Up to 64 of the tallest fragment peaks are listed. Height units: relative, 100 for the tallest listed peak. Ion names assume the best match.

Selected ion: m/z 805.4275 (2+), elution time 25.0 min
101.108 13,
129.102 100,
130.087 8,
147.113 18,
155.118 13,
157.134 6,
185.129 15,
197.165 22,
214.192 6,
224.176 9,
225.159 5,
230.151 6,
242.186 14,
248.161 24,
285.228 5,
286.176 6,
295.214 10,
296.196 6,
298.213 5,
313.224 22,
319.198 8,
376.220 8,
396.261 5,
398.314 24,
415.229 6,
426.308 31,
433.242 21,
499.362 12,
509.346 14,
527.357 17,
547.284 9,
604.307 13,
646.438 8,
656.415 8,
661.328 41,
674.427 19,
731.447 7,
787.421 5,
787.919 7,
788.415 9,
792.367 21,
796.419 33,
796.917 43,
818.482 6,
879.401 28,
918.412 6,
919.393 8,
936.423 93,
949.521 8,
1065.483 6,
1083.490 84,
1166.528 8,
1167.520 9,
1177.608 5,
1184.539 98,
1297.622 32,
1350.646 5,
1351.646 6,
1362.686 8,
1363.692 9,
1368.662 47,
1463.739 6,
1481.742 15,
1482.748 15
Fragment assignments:
m/z 147.113: y1+
m/z 248.161: y2+
m/z 319.198: y3+
m/z 376.220: y4+
m/z 433.242: y5+
m/z 547.284: y6+
m/z 604.307: y7+
m/z 661.328: y8+
m/z 792.367: y9+
m/z 879.401: y10+
m/z 936.423: y11+
m/z 1083.490: y12+
m/z 1184.539: y13+
m/z 1297.622: y14+
m/z 1368.662: y15+
m/z 1481.742: y16+
m/z 242.186: b2+
m/z 313.224: b3+
m/z 426.308: b4+
m/z 527.357: b5+
m/z 674.427: b6+
m/z 731.447: b7+
m/z 818.482: b8+
m/z 949.521: b9+
m/z 1177.608: b12+
m/z 1362.686: b15+
m/z 1463.739: b16+
m/z 129.102: y1-H2O+
m/z 130.087: y1-NH3+
m/z 230.151: y2-H2O+
m/z 415.229: y5-H2O+
m/z 918.412: y11-H2O+
m/z 919.393: y11-NH3+
m/z 1065.483: y12-H2O+
m/z 1166.528: y13-H2O+
m/z 1167.520: y13-NH3+
m/z 1350.646: y15-H2O+
m/z 1351.646: y15-NH3+
m/z 224.176: b2-H2O+
m/z 225.159: b2-NH3+
m/z 295.214: b3-H2O+
m/z 296.196: b3-NH3+
m/z 509.346: b5-H2O+
m/z 656.415: b6-H2O+
m/z 101.108: a1+
m/z 214.192: a2+
m/z 285.228: a3+
m/z 398.314: a4+
m/z 499.362: a5+
m/z 796.419: precursor-H2O++
m/z 796.917: precursor-NH3++
m/z 157.134: internal LA-CO
m/z 185.129: internal LA
m/z 286.176: internal ALT
m/z 298.213: internal LAL
m/z 1363.692: b15+ isotope
m/z 1482.748: y16+ isotope
Suggested sequence: KLALTFGSMGGNGGATK
Conf.: secure
Calculated mass: 1608.8294 Da
Error: +6.9 ppm
Explained intensity: 94%
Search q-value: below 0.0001
Neutral mass: 1608.840 Da

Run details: Species in the dataset: Nitratidesulfovibrio vulgaris str. Hildenborough and Methanococcus maripaludis S2. Sample details: treatment: monoculture; material: whole cells; medium: CCMA medium, anaerobic, 37 °C; time: stationary phase. Protease for the digest: trypsin. Run on Orbitrap Exploris 480, fragmented with HCD.